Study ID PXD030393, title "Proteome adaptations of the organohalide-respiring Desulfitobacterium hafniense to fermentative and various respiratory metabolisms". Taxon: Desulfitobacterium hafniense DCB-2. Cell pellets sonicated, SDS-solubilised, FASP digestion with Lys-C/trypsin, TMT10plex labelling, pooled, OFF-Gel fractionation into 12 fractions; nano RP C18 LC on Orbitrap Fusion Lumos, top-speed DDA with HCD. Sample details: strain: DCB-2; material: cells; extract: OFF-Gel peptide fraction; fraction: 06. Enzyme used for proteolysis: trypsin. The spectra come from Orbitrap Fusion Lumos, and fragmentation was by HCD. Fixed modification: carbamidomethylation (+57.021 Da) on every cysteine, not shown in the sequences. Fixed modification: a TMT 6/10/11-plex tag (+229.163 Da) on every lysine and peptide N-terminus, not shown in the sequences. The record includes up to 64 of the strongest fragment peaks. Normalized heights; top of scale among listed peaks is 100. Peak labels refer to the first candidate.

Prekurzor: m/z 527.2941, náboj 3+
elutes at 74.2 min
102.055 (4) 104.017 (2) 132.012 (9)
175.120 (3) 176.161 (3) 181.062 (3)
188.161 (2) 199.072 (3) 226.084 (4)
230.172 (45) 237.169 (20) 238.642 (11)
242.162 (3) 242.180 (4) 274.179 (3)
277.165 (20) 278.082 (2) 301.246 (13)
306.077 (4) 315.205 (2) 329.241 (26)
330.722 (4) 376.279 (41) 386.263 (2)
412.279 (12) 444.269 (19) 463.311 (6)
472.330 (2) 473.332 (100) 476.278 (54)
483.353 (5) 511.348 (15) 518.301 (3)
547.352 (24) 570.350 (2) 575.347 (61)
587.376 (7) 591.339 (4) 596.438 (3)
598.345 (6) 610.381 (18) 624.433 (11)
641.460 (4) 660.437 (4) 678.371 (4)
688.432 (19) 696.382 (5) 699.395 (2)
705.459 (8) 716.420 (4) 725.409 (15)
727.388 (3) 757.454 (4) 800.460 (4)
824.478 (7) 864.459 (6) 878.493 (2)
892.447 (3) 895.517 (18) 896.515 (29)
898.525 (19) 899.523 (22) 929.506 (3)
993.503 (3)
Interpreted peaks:
- y(1) +K, 376.28
- y(2) +P, 473.33
- y(2)²⁺, 237.17
- y(3) +N, 587.38
- y(4) +E, 716.42
- b(1) +V, 329.24
- b(3) +M[Dioxidation]V, 591.34
- b(5) +IC, 864.46
- b(6) +E, 993.50
- y(3)-NH3, 570.35
- y(4)-NH3, 699.40
- a(1), 301.25
- immonium E, 102.06
- intact tag, 230.17
Sequences that fit:
1. VM[Dioxidation]VICENPK | 90%
Mods: dioxidation on M2
Matched intensity: 36%
Bonds covered: 6 of 8
From protein: Large ribosomal subunit protein bL36 (rpmJ, B8G1Z0)
Residues: 23-31
Protein's organism: Desulfitobacterium hafniense
Observed mass: 1578.860 Da